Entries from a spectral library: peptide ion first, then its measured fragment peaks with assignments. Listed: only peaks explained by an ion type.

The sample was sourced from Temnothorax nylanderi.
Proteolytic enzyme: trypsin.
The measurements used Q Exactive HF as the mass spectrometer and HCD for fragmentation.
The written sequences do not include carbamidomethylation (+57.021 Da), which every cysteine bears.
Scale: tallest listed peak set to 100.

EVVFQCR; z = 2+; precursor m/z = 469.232
(610.277, 100) <y4+>
(201.123, 82) <a2+>
(709.348, 74) <y5+>
(120.081, 67) <imm. F>
(463.207, 46) <y3+>
(175.120, 33) <y1+>
(229.119, 26) <b2+>
(102.055, 22) <a1+>
(335.151, 17) <y2+>
(318.123, 15) <y2-NH3+>
(211.108, 12) <b2-H2O+>
(158.093, 10) <y1-NH3+>
(101.071, 9) <imm. Q>
Estimated probability: 98%

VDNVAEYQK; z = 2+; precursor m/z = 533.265
(129.103, 100) <y1-H2O+>
(638.320, 57) <y5+>
(215.104, 44) <b2+>
(136.076, 35) <imm. Y>
(329.146, 34) <b3+>
(438.234, 31) <y3+>
(187.108, 28) <a2+>
(147.113, 24) <y1+>
(567.280, 23) <y4+>
(851.425, 22) <y7+>
(258.146, 21) <y2-NH3+>
(130.087, 16) <y1-NH3+>
(549.264, 16) <y4-H2O+>
(275.170, 14) <y2+>
(257.159, 12) <y2-H2O+>
Estimated probability: 99%

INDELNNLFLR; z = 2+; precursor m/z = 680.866
(1133.592, 100) <y9+>
(776.438, 100) <y6+>
(889.526, 70) <y7+>
(1247.642, 64) <y10+>
(1018.563, 60) <y8+>
(175.120, 47) <y1+>
(343.161, 46) <b3+>
(228.135, 40) <b2+>
(359.121, 38) <int. NDE>
(230.079, 37) <int. ND>
(435.272, 32) <y3+>
(759.407, 23) <y6-NH3+>
(548.362, 23) <y4+>
(472.205, 20) <b4+>
Estimated probability: 99%